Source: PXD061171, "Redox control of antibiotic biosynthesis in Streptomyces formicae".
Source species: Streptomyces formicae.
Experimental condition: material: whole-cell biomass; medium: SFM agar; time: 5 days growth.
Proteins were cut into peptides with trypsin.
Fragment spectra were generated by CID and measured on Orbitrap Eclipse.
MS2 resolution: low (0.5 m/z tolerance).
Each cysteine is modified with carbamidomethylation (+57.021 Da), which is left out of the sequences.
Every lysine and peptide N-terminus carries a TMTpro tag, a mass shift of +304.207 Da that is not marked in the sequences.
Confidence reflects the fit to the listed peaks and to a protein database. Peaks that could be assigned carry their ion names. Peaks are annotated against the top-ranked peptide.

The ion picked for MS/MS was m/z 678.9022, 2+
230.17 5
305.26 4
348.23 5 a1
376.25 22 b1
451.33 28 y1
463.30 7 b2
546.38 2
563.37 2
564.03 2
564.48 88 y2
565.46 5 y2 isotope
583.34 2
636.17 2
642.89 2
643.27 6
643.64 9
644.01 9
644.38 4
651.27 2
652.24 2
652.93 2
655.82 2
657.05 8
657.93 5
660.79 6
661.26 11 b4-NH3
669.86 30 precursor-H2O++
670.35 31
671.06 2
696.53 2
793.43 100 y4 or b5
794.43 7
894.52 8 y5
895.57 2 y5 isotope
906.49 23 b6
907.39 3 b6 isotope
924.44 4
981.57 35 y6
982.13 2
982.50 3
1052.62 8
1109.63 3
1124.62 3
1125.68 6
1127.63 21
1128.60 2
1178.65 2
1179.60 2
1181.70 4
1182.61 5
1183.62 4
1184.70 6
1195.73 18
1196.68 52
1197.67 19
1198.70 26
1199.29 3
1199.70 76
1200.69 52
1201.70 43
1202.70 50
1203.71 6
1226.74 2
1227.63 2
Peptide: ASTNDLK
P(correct): 0.98
Modifications: only the fixed ones
Chemical formula: C46[13C]14H103N11[15N]4O19
Monoisotopic mass: 1355.7906 Da
Matched intensity: 41%
Backbone bonds with an ion: 4 of 6
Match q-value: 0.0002
Protein match: Elongation factor P (efp, A0A291Q3W2)
Position in protein: 2-8
Organism: Streptomyces formicae
Observed mass: 1355.790 Da